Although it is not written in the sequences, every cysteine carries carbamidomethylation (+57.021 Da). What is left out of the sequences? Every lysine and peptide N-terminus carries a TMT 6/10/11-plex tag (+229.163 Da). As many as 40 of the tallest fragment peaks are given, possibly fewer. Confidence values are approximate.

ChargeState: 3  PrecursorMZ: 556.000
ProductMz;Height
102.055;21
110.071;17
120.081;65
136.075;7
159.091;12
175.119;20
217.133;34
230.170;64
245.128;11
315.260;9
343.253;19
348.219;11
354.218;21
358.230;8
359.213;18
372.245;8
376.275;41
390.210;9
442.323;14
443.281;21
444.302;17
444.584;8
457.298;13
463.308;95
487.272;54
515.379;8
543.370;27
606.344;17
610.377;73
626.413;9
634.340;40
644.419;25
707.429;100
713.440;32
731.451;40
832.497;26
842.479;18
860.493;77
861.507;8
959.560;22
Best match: ITVTSEVPFSK
Certainty: 0.99
Modifications: only the fixed ones; Monoisotopic mass: 1664.9755 Da; Intensity explained: 75%; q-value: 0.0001
Fragment annotation:
- y1, 376.275
- y2, 463.308
- y3, 610.377
- y4, 707.429
- y4^2+, 354.218
- b1, 343.253
- b2, 444.302
- b3, 543.370
- b4, 644.419
- b5, 731.451
- b6, 860.493
- b7, 959.560
- b4-18, 626.413
- b5-18, 713.440
- b6-18, 842.479
- a1, 315.260
- a3, 515.379
- a6, 832.497
- internal-PF-28, 217.133
- internal-PF, 245.128
- imm. E, 102.055
- imm. F, 120.081
- whole tag, 230.170

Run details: Sample organism: Rattus norvegicus. Conditions of this sample: strain: INS-1E; material: cell lysate; medium: Krebs-Ringer bicarbonate HEPES buffer; multiplexed conditions: high glucose 16.7 mM and low glucose 2.5 mM at 5, 30 and 60 min. Digestion: trypsin. Which instrument? LTQ Orbitrap Elite.